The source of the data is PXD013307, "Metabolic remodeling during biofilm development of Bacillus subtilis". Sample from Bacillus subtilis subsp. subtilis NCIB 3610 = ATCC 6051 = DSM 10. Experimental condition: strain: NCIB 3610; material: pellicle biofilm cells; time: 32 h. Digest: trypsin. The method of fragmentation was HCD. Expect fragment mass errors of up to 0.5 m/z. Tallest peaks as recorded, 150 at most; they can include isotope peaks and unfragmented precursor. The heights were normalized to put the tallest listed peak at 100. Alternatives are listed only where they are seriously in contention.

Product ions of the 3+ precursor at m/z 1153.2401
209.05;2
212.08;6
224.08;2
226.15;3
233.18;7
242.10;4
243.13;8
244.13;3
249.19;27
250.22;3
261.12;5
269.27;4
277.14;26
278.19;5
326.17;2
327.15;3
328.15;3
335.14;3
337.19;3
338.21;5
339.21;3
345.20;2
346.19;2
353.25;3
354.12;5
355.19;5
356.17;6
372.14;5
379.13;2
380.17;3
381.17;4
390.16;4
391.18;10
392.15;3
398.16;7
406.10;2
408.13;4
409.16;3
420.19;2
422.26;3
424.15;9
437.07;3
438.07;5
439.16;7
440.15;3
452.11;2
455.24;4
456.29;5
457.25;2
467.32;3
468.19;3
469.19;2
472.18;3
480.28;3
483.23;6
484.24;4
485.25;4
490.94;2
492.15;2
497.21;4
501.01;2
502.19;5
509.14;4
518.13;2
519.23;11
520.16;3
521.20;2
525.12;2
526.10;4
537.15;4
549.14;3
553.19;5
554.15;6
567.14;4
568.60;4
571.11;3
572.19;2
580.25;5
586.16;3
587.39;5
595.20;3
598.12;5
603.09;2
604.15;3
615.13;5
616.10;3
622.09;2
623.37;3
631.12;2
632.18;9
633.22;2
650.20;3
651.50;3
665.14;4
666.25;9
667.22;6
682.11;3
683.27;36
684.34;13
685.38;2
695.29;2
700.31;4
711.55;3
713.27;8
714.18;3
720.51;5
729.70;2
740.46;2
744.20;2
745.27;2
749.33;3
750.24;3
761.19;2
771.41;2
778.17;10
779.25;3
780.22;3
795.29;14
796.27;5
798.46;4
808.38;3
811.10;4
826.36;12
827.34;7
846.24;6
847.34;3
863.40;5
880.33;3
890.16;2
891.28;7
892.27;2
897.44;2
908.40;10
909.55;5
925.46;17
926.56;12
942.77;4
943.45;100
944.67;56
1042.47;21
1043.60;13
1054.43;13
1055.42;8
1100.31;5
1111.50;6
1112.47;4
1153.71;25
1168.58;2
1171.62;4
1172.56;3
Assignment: YIFENQLPGSLKDDIVEGPNGEVPYPFTYR
Chance of being right: 99%
Mass error: +3.1 ppm
Share of listed intensity explained: 34%
Bonds covered: 11 of 29
Protein: Oxalate decarboxylase OxdC (oxdC, O34714)
Residues: 200-229
Protein's organism: Bacillus subtilis
Residues whose order the peaks leave open: Y1-I2, N5-Q6, P8-G21, P24-Y25, P26-F27, Y29-R30
Peaks accounted for: 338.21 y2; 439.16 y3; 683.27 y5; 943.45 y7; 1042.47 y8; 1171.62 y9; 277.14 b2; 424.15 b3; 553.19 b4; 795.29 b6; 908.40 b7; 666.25 y5-NH3; 249.19 a2; 684.34 y5 M+1; 796.27 b6 M+1; 909.55 b7 M+1; 1043.60 y8 M+1; 1172.56 y9 M+1